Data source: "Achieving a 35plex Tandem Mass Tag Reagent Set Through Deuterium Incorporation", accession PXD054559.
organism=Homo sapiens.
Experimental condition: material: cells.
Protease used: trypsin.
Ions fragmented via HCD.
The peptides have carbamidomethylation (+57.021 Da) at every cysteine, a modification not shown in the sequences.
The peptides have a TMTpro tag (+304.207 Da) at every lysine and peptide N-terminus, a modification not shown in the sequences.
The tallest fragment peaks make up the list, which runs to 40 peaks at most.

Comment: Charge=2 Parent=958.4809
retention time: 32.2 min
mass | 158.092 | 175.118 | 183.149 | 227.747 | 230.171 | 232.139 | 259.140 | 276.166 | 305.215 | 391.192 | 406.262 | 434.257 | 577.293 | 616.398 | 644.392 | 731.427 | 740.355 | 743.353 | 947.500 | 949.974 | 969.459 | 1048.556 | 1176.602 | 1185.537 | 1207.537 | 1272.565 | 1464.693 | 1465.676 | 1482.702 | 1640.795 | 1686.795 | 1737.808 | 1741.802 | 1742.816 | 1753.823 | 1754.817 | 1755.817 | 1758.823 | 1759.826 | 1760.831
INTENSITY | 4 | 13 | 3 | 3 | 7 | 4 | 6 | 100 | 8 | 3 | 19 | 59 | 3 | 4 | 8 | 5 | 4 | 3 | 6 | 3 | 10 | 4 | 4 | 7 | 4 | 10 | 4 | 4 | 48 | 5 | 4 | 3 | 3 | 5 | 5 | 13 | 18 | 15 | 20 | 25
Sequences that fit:
1. EPLSSETQYSVDTR (prob. 99%)
Modifications: only the fixed ones; Elemental formula: C75[13C]7H131N19[15N]2O31; Monoisotopic mass: 1914.9495 Da; Precursor mass error: -1.2 ppm; Share of listed intensity explained: 71%; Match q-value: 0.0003; Precursor neutral mass: 1914.947 Da
Peak assignments:
158.09  y1-NH3
175.12  y1
259.14  y2-NH3
276.17  y2
305.22  intact tag
391.19  y3
406.26  a1
434.26  b1
577.29  y5
616.40  a3
644.39  b3
731.43  b4
740.36  y6
947.50  b6
949.97  precursor-NH3^2+
969.46  y8
1176.60  b8
1185.54  y10
1272.57  y11
1464.69  y13-H2O
1465.68  y13-NH3
1482.70  y13
1640.80  b12